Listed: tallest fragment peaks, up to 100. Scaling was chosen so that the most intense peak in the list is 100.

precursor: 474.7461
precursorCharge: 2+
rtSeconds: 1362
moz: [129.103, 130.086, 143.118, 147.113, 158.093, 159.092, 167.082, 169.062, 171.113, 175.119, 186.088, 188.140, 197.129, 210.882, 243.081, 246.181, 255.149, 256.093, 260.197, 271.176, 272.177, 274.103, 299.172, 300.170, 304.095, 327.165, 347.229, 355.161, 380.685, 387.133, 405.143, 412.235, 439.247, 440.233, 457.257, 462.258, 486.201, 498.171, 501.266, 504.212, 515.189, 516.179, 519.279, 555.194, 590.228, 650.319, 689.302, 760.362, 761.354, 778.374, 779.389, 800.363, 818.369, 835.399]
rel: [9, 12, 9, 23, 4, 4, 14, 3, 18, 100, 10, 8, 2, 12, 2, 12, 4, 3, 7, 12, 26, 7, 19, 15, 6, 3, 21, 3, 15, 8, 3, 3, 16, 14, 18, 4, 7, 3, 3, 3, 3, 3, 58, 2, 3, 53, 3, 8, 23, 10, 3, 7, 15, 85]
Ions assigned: {"y1 +K": 147.113, "y2 +V": 246.181, "y3 +T": 347.229, "y4 +D": 462.258, "y5 +G": 519.279, "y6 +M": 650.319, "y7 +Q": 778.374, "y8 +G": 835.399, "b2 +LG": 171.113, "b3 +Q": 299.172, "y1-H2O": 129.103, "y1-NH3": 130.086, "y5-H2O": 501.266, "y7-H2O": 760.362, "y7-NH3": 761.354, "y7-H2O^2": 380.685, "y8-NH3": 818.369, "a2": 143.118, "a3": 271.176, "internal GQ-CO": 158.093, "internal GQ": 186.088, "internal GDT-H2O": 256.093, "internal GDT": 274.103, "internal MGD": 304.095, "internal MGDT": 405.143}
Ranking:
  LGQMGDTVK: firm, 99%
PTMs: none | Molecular formula: C39H69N11O14S | Calculated mass: 947.4746 Da | Intensity explained: 60% | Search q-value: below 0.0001 | Source protein: Large ribosomal subunit protein bL9 (rplI, Q57ER5) | Protein positions: 12-20 | Neutral mass: 947.478 Da | Residues the ladder does not order: none

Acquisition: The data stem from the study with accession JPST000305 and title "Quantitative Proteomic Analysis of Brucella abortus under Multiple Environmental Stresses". The sample comes from Brucella abortus. Sample conditions: strain: 104-M; material: cells. The digesting enzyme was trypsin. MS/MS acquired on Q Exactive.